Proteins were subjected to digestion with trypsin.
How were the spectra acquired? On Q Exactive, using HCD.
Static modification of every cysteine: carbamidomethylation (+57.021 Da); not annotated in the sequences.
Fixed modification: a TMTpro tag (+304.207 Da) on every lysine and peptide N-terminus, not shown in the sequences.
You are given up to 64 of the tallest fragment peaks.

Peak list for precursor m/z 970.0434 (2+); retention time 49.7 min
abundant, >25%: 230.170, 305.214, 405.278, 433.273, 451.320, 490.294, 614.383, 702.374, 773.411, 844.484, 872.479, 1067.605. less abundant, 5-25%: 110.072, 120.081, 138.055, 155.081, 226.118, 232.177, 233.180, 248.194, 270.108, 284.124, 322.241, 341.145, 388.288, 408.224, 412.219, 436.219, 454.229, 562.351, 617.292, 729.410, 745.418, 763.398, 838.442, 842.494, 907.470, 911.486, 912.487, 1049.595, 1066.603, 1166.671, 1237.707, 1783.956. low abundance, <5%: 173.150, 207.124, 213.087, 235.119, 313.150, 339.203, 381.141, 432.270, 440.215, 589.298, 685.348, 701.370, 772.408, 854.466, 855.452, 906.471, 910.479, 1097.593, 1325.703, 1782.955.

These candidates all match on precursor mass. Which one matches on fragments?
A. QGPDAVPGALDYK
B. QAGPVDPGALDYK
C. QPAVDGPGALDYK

Select A (QGPDAVPGALDYK). Per candidate, the matched b and y ions number 14 for A, 9 for B and 9 for C.

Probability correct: 0.99
Matched peaks:
GP internal 155.08
PD internal 213.09
PGA internal 226.12
GPD internal 270.11
PDA internal 284.12
tag ion 305.21
PGAL internal 339.20
GPDA internal 341.15
a1 405.28
b1 433.27
y1 451.32
PGALD internal 454.23
b2 490.29
y2 614.38
PGALDY internal 617.29
b4-NH3 685.35
b4 702.37
y3 729.41
a5 745.42
b5 773.41
y4 842.49
a6 844.48
b6-H2O 854.47
b6-NH3 855.45
b6 872.48
y7-H2O 1049.60
y7 1067.61
b9 1097.59
y8 1166.67
y9 1237.71
b11 1325.70